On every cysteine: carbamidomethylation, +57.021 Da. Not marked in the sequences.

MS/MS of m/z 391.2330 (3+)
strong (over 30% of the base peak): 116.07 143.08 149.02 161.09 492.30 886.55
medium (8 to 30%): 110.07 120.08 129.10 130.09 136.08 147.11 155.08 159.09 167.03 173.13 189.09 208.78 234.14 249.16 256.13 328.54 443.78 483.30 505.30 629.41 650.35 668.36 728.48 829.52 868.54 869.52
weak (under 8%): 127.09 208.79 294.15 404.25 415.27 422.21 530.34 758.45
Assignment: STPGTVVRLNK - confident, 99%
Calculated mass: 1170.6721 Da | Error: +4.3 ppm | Share of listed intensity explained: 43% | Bonds covered: 7 of 10 | Organism: Homo sapiens | Stretches of unproven order: S1-T2, R8-N10
Marked peaks: 129.10 [y1-H2O+] | 130.09 [y1-NH3+] | 147.11 [y1+] | 161.09 [a2+] | 189.09 [b2+] | 256.13 [int. TPG] | 328.54 [y9+++] | 415.27 [y7++] | 443.78 [y8++] | 483.30 [y9-H2O++] | 492.30 [y9++] | 530.34 [y4+] | 629.41 [y5+] | 728.48 [y6+] | 829.52 [y7+] | 868.54 [y8-H2O+] | 869.52 [y8-NH3+] | 886.55 [y8+]

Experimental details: Organism: Homo sapiens. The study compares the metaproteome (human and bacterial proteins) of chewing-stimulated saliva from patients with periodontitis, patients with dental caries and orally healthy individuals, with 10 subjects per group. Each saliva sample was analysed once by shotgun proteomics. Recorded for this sample: material: stimulated saliva; extract: LysC and trypsin digest; method: nano-LC C18 reversed phase, Q Exactive HF, top12 DDA HCD. Fragmentation: HCD.